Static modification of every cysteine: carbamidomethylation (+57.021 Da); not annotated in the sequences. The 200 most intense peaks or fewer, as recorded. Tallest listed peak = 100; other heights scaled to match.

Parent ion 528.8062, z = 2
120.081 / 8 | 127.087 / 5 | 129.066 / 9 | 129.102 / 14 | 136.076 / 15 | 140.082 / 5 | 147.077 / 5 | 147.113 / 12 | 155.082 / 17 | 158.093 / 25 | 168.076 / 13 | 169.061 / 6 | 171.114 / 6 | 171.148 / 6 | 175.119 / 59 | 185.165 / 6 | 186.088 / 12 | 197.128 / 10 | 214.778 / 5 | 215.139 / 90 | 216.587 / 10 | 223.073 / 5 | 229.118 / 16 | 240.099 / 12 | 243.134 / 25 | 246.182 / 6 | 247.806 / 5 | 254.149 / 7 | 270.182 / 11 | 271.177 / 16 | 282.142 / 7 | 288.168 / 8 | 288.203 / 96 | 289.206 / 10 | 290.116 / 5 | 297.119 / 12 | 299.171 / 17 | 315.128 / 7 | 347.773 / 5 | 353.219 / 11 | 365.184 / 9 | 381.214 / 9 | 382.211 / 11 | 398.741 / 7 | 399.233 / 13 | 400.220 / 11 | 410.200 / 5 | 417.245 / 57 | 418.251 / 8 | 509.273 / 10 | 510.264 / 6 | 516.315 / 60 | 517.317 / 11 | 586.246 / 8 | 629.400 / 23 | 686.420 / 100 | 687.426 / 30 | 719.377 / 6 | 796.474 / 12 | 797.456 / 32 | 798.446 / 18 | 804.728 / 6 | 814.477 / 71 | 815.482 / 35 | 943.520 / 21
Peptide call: LEQGLVELR
Probability: 0.99
Modified residues: none
Molecular formula: C46H81N13O15
Explained intensity: 75%
Backbone bonds with an ion: 8 of 8
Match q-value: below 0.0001
From protein: C4-dicarboxylate transporter (dcuA, B4EXE6)
Peak assignments:
158.093,y1-17
171.114,int(GL)
175.119,y1
186.088,int(QG)
215.139,a2
229.118,int(VE)
243.134,b2
270.182,int(GLV)
271.177,y2-17
288.203,y2
289.206,y2 13C
297.119,int(EQG-18)
299.171,int(QGL)
315.128,int(EQG)
398.741,y7-18^2
399.233,y3-18
400.220,y3-17
410.200,b4-18
417.245,y3
418.251,y3 13C
516.315,y4
517.317,y4 13C
629.400,y5
686.420,y6
687.426,y6 13C
796.474,y7-18
797.456,y7-17
814.477,y7
815.482,y7 13C
943.520,y8

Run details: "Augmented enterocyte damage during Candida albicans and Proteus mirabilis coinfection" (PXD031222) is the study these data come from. The study's record names Candida albicans and Proteus mirabilis HI4320. Sample conditions: strain: HI4320; medium: KBM cell culture medium; treatment: none (unconditioned medium); time: 5 h. The enzyme used for digestion was trypsin. Spectra were acquired on Q Exactive HF.